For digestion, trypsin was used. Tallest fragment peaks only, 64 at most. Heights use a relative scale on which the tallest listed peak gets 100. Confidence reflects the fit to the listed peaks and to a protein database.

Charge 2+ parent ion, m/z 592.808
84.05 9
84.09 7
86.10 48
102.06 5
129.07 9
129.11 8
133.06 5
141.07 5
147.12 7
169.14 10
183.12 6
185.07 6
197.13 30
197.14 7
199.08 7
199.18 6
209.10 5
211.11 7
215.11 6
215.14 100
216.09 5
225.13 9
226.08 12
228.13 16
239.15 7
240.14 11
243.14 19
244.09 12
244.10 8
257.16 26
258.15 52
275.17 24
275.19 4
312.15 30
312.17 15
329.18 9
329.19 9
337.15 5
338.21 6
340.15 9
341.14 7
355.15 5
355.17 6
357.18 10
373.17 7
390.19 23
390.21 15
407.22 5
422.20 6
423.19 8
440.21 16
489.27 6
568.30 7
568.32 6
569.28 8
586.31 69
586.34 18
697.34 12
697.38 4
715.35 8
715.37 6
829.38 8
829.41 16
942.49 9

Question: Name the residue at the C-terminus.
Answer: Lysine (K)

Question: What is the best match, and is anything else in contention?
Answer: ELLNEPVDQK
Probability: 99%

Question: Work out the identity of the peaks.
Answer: 275.17: y2, 390.19: y3, 489.27: y4, 586.31: y5, 715.37: y6, 829.41: y7, 942.49: y8, 243.14: b2, 257.16: y2-H2O, 373.17: y3-NH3, 568.32: y5-H2O, 697.34: y6-H2O, 225.13: b2-H2O, 338.21: b3-H2O, 215.14: a2, 312.15: PVD internal, 357.18: LNE internal, 440.21: NEPV internal

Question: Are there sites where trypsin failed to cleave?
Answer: None present.

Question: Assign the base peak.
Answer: Peak at m/z 215.14, assigned a2: the first 2 residues (EL), charge 1+, minus CO.

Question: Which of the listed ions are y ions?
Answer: y2, y3, y4, y5, y6, y7 and y8.